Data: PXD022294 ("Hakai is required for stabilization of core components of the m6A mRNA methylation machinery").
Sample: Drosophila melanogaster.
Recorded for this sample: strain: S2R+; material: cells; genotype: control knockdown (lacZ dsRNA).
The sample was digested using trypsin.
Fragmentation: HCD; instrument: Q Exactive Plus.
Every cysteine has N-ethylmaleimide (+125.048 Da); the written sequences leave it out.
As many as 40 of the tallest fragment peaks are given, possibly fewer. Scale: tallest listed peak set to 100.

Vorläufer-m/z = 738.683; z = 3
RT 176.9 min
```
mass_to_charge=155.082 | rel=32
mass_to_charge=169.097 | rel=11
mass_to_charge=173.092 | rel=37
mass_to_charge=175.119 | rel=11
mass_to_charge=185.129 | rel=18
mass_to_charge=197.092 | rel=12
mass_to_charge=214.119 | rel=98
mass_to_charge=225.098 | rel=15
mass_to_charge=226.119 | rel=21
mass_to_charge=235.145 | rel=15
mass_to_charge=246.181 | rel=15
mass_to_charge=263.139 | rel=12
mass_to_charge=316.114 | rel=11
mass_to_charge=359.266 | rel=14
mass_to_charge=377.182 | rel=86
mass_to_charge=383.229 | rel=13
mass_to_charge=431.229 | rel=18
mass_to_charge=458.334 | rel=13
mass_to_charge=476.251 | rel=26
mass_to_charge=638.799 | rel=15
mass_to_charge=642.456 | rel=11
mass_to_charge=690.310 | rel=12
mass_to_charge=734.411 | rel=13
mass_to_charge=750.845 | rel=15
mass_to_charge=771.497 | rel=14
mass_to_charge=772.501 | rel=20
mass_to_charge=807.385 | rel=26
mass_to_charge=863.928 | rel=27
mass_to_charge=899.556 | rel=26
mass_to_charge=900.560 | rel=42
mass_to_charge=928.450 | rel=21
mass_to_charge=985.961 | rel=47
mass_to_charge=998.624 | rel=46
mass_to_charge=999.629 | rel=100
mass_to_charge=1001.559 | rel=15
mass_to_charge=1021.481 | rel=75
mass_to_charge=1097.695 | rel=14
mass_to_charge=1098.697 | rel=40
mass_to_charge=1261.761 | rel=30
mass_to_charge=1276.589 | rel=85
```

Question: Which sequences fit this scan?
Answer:
1) ATADELLSHPFLNDCSEVK 99%

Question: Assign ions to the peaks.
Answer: 155.082 = b2-H2O | 173.092 = b2 | 226.119 = b3-H2O | 246.181 = y2 | 316.114 = internal-ADE | 638.799 = y10++ | 690.310 = y5 | 750.845 = y12++ | 807.385 = y13++ | 863.928 = y14++ | 928.450 = y15++ | 985.961 = y16++ | 1021.481 = y17++ | 1276.589 = y10
Probable co-eluting peptide: VNYVVQEAIVVIK [z=2] - 214.119 = b2 | 359.266 = y3 | 377.182 = b3 | 458.334 = y4 | 476.251 = b4 | 642.456 = y6 | 771.497 = y7 | 899.556 = y8 | 998.624 = y9 | 1097.695 = y10